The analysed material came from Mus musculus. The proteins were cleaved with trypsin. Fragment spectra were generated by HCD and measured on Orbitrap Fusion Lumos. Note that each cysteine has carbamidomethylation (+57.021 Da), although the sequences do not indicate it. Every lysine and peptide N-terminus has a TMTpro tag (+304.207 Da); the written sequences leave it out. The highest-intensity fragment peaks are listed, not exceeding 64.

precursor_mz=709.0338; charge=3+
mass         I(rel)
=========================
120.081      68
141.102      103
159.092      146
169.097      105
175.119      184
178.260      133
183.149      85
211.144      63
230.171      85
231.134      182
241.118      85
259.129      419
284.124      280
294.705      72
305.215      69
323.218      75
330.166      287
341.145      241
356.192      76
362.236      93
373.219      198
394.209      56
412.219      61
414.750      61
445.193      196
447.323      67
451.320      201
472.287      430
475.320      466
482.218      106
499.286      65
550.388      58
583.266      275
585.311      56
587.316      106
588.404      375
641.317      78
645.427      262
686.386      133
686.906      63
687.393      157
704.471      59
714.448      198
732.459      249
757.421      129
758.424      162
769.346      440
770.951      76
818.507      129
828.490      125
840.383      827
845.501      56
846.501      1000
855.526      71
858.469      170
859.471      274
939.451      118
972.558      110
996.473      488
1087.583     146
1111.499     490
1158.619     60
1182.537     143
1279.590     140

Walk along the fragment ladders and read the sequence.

The neutral mass of the precursor (m/z 709.0338, 3+) is 2124.080 Da.

y ions in order from the C-terminus, measured from water plus a proton (19.018):
y1 175.119: +156.101 = R
y3 482.218: +307.099 = a gap, perhaps C(+57.02) + F
y4 583.266: +101.048 = T
y5 769.346: +186.080 = W
y6 840.383: +71.037 = A
y7 939.451: +99.068 = V
y8 996.473: +57.022 = G
y9 1111.499: +115.026 = D
y10 1182.537: +71.038 = A
y11 1279.590: +97.053 = P
MH+ minus the last y ion: 845.50 = an unresolved gap

For the b series, read from the N-terminus and start from a proton (1.007):
b1 362.236: +361.229 = G with the terminal +304.21
b2 475.320: +113.084 = L/I
b3 588.404: +113.084 = L/I
b4 645.427: +57.023 = G
b5 732.459: +87.032 = S
b6 846.501: +114.042 = N

Putting the steps together: GLLGSNPADGVAWT(307.099 Da)R. This is not a full sequence. I and L are not distinguished.

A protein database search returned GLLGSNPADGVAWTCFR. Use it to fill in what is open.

- C(+57.02)F: calculated 307.099, observed 307.099
Peptide mass: 2124.075 Da (calculated).

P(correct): 0.99
Peak identities: y1 (175.12), y3 (482.22), y4 (583.27), y5 (769.35), y6 (840.38), y7 (939.45), y8 (996.47), y9 (1111.50), y10 (1182.54), y11 (1279.59), b1 (362.24), b2 (475.32), b3 (588.40), b4 (645.43), b5 (732.46), b6 (846.50), b5-H2O (714.45), b6-H2O (828.49), a2 (447.32), a6 (818.51), internal PA-CO (141.10), internal PA (169.10), internal PAD (284.12), internal PADG (341.15), imm F (120.08), imm W (159.09), tag ion (305.22)